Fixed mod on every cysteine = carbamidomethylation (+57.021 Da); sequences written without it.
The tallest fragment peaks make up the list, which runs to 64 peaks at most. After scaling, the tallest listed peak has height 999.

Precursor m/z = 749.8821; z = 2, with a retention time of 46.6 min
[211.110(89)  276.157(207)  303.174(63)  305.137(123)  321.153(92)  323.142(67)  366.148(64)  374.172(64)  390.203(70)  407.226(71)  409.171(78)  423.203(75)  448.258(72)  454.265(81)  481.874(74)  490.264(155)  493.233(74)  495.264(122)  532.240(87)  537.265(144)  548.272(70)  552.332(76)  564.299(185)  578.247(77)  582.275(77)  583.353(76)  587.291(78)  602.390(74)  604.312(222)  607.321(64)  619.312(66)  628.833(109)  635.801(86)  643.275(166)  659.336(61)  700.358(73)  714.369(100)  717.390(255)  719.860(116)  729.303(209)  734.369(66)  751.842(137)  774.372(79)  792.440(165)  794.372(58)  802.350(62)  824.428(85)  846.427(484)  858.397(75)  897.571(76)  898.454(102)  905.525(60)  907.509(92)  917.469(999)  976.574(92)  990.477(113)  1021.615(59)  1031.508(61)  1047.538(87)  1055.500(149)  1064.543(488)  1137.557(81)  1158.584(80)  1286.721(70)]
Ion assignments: y4 490.264; y5 604.312; y6 717.390; y7 846.427; y8 917.469; y9 1064.543; y3-NH3 374.172; y6-NH3 700.358; y12-H2O^2 659.336
Putative peptide: YASLFAELNVDTR
Chance of being right: 0.99
Alternative assignments: n/a
Elemental formula: C67H103N17O22
Precursor mass error: +2.2 ppm
Explained intensity: 35%
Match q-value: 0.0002
Source protein: Isocitrate dehydrogenase [NADP] (SAMN05444388_10679, A0A1M5PWD0)
Precursor neutral mass: 1497.750 Da
Order not shown by the fragments: Y1-L4, V10-R13

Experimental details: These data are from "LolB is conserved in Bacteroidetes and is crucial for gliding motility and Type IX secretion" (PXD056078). Source species: Flavobacterium johnsoniae. Digestion protease: trypsin. Acquired on timsTOF Pro.